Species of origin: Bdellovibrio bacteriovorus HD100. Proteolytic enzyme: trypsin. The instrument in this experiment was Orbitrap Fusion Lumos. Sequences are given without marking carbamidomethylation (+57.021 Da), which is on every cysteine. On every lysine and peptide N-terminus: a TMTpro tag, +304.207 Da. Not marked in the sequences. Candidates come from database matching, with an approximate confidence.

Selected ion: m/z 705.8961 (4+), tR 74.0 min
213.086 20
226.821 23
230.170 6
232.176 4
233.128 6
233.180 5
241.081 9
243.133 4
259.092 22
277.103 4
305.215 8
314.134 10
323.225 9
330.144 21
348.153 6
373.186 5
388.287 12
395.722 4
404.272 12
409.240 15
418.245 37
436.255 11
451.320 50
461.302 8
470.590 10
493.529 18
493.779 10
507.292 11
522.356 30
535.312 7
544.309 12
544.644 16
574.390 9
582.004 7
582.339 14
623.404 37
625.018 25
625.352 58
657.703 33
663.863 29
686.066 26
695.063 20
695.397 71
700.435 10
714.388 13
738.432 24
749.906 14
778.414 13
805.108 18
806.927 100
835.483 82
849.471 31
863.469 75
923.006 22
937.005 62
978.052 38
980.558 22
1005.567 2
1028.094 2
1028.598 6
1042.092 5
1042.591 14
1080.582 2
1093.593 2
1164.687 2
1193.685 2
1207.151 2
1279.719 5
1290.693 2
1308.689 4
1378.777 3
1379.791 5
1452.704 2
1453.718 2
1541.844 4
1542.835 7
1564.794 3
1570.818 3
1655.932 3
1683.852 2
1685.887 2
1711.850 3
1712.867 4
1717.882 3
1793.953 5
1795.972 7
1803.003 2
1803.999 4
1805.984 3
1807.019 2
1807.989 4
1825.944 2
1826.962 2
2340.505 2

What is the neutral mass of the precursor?
A neutral mass of 2819.555 Da follows from (m/z − 1.00728) × 4.

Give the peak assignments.
451.320 y1 +K | 522.356 y2 +A | 623.404 y3 +T | 738.432 y4 +D | 835.483 y5 +P | 418.245 y5^2+ | 1028.598 y14^2+ | 686.066 y14^3+ | 436.255 b1 +M | 507.292 b2 +A | 663.863 b6^2+ | 714.388 b7^2+ +T | 749.906 b8^2+ +A | 778.414 b9^2+ +G | 806.927 b10^2+ +G | 863.469 b11^2+ +L | 937.005 b12^2+ +F | 409.240 y5-18^2+ | 213.086 int PD | 241.081 int EE-18 | 259.092 int EE | 314.134 int PDT | 305.215 cleaved tag

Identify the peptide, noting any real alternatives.
MAEEEKTAGGLFIPDTAK, 99%
Apparently also in the isolation window: GVIYVDEIDKISR, 3+, precursor 705.75. Ions: 461.302 b2 | 574.390 b3 | 1080.582 b7 | 1164.687 y7 | 1279.719 y8 | 1378.777 y9 | 1541.844 y10